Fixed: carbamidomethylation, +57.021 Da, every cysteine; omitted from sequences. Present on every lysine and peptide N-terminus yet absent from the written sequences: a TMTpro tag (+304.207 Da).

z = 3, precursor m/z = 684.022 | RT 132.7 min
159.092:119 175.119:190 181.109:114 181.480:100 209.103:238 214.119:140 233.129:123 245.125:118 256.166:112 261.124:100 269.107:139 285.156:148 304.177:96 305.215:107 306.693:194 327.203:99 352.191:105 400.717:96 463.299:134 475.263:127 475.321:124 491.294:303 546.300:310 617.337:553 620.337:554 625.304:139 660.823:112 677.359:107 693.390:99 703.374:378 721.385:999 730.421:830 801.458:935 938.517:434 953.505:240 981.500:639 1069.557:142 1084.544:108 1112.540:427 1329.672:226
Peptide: WETPYMHALAAAAASR [99%]
Mods: only the fixed ones | Molecular formula: C86[13C]7H141N23[15N]2O25S | Explained intensity: 92% | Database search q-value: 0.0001 | Source protein: Guanidinoacetate N-methyltransferase (Gamt, O35969) | Protein positions: 45-60 | Measured neutral mass: 2049.044 Da
Annotation: 159.092 (imm. W), 175.119 (y1), 181.109 (HA-CO internal), 209.103 (HA internal), 214.119 (AAA internal), 233.129 (PY-CO internal), 245.125 (y2-NH3), 256.166 (ALA internal), 261.124 (PY internal), 269.107 (MH internal), 285.156 (AAAA internal), 305.215 (intact tag), 327.203 (ALAA internal), 463.299 (a1), 475.263 (y5), 491.294 (b1), 546.300 (y6), 617.337 (y7), 620.337 (b2), 625.304 (b7++), 660.823 (b8++), 693.390 (a3), 703.374 (b3-H2O), 721.385 (b3), 730.421 (y8), 801.458 (y9), 938.517 (y10), 953.505 (a5), 981.500 (b5), 1069.557 (y11), 1084.544 (a6), 1112.540 (b6), 1329.672 (y13)

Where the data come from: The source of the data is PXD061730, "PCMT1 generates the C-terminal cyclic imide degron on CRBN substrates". Species in the dataset: Homo sapiens and Mus musculus. Sample details: run type: fraction series; material: hippocampus; tmt channels: wild type and Crbn knockout mice (4 each); fraction: 7. Protease for the digest: trypsin. Instrument: Orbitrap Eclipse; fragmentation: HCD.